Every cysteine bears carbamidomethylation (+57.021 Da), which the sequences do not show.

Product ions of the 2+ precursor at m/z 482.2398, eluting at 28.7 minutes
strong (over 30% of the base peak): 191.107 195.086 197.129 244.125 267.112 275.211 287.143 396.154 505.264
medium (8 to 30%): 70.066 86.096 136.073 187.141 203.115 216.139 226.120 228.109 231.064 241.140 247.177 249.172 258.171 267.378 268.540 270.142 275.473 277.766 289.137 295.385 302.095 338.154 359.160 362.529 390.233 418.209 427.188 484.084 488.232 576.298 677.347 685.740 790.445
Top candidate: (+42.01)-MLTADDKK (prob. 90%)
Modifications: acetylation on the N-terminus
Molecular formula: C40H70N10O15S
Matched intensity: 38%
Protein: Hemoglobin subunit alpha-D (HBA1, A0A1V0ENL2)
Residues: 1-8
Protein's organism: Anser cygnoides
Neutral mass: 962.465 Da
Residues the ladder does not order: none
Ions assigned: {"imm L/I": 86.096, "y(4)-H2O++": 244.125, "y(2)": 275.211, "b(2)": 287.143, "y(3)": 390.233, "y(4)-NH3": 488.232, "y(4)": 505.264, "y(5)": 576.298, "y(6)": 677.347, "y(7)": 790.445}

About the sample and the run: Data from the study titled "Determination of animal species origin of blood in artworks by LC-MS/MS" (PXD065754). Sample conditions: extract: tryptic peptide digest. Protein cleavage by trypsin. Run on timsTOF HT.